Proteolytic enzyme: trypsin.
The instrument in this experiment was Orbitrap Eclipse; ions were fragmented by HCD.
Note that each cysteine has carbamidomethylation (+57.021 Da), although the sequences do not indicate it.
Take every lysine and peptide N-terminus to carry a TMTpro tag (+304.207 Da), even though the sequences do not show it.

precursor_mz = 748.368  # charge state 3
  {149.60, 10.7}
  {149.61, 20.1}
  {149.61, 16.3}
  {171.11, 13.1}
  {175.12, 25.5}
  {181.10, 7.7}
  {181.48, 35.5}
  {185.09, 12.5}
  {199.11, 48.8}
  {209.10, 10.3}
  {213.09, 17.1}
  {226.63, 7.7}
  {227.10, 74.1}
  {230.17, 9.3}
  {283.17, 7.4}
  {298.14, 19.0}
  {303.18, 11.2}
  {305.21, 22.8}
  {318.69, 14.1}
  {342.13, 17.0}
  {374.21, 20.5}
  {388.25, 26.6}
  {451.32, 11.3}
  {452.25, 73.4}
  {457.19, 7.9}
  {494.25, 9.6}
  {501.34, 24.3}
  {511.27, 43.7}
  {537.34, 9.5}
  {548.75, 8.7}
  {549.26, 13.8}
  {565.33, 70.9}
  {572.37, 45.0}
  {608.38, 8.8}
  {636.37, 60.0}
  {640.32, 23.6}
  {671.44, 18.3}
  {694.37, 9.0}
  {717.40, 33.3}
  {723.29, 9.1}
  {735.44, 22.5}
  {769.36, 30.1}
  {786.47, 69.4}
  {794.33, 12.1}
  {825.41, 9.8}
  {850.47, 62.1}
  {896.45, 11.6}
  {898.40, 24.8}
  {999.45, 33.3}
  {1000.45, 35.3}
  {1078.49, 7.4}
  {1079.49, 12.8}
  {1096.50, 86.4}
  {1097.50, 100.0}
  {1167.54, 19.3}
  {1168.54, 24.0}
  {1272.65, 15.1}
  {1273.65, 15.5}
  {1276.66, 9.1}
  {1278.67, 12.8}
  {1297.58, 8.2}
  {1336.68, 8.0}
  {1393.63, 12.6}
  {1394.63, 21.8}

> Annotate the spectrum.
171.11: internal-AV
175.12: y1
181.10: internal-PT-18
185.09: internal-DP-28
199.11: internal-PT
209.10: internal-HA
213.09: internal-DP
227.10: internal-PE
298.14: internal-PEA
303.18: y2
305.21: tag ion
342.13: internal-DPE
374.21: y3
452.25: b1
457.19: internal-PTEE
494.25: y4-17
501.34: b2-64
511.27: y4
537.34: a2
548.75: y9^2+
565.33: b2
572.37: b3-64
608.38: a3
636.37: b3
640.32: y5
671.44: b4-64
723.29: internal-PTEEEH
735.44: b4
769.36: y6
786.47: b5-64
850.47: b5
898.40: y7
999.45: y8
1000.45: y8 13C
1078.49: y9-18
1096.50: y9
1097.50: y9 13C
1167.54: y10
1168.54: y10 13C
1393.63: y12

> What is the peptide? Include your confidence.
1. M(ox)LAVDPEAPTEEEHAQR (99%)

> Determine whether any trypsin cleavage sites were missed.
No missed cleavages.

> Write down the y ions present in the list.
y1, y2, y3, y4, y5, y6, y7, y8, y9, y10 and y12.

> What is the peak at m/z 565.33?
m/z 565.33 is labelled b2, which refers to the first 2 residues (ML), charge 1+.